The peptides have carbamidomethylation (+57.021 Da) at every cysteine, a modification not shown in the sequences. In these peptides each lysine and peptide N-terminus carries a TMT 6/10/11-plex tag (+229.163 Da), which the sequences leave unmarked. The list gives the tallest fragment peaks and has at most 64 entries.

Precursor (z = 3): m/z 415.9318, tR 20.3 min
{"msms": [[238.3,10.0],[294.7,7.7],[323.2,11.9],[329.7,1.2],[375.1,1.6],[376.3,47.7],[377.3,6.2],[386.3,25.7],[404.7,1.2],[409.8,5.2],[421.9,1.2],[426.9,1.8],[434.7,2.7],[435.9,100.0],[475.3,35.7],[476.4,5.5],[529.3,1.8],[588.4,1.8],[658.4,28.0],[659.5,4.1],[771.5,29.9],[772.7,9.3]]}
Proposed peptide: GLEELVK (toss-up); or EGLEIVK (long shot); or LDAELVK (long shot)
Another sequence also explains some of the peaks.
Measured neutral mass: 1244.774 Da
What each peak is under the best match: y1 at 376.3; y2 at 475.3; y2++ at 238.3; y3 at 588.4; y3++ at 294.7; b4 at 658.4; b5 at 771.5; b5++ at 386.3; b6++ at 435.9; y2 iso1 at 476.4; b4 iso1 at 659.5; b5 iso1 at 772.7

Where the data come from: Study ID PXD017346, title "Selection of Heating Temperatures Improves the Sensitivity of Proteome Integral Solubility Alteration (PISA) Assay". The sample was sourced from Homo sapiens. Experimental condition: material: cell line lysate. The enzyme used for digestion was trypsin. Precursors were fragmented using CID; instrument: Orbitrap Fusion. Fragment masses are of low resolution, good to about 0.5 m/z.